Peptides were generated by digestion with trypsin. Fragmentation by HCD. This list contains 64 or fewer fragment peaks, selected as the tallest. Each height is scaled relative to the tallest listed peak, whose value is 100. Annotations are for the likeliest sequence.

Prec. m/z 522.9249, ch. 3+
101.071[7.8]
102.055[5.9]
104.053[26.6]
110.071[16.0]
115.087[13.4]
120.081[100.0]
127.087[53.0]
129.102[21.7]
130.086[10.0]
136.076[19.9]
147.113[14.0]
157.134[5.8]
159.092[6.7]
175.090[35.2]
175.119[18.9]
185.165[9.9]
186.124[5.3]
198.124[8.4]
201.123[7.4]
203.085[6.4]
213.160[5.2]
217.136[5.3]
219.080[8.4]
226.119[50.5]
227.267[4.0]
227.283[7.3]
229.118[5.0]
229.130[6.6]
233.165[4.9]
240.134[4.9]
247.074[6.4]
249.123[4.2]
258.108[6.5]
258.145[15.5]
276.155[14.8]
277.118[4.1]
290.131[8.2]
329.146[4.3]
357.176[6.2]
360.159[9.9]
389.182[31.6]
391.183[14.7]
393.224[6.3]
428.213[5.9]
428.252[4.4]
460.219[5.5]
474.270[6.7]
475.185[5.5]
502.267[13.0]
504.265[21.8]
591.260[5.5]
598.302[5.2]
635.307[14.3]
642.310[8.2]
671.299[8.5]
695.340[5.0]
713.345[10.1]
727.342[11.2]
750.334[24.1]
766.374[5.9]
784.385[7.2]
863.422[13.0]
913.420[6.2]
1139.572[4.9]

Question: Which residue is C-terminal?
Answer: The residue is lysine (K).

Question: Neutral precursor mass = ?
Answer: The calculation (m/z − 1.00728) × 3 returns 1565.753 Da.

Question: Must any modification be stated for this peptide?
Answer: None.

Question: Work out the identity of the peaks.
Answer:
mz,ion
147.113,y1 +K
276.155,y2 +E
391.183,y3 +D
504.265,y4 +L
635.307,y5 +M
750.334,y6 +D
863.422,y7 +L
1139.572,y9 +YI
203.085,b2 +AM
591.260,b5 +PQY
129.102,y1-H2O
130.086,y1-NH3
258.145,y2-H2O
175.090,a2
360.159,internal-LDM
389.182,internal-PQY
475.185,internal-DMLD
502.267,internal-PQYI
101.071,immonium Q
102.055,immonium E
104.053,immonium M
136.076,immonium Y

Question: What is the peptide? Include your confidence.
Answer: AMPQYILDMLDEK (prob. 99%)

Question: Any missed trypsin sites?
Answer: Zero.

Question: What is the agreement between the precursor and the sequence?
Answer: The error is +3.8 ppm, given a calculated m/z of 522.9229.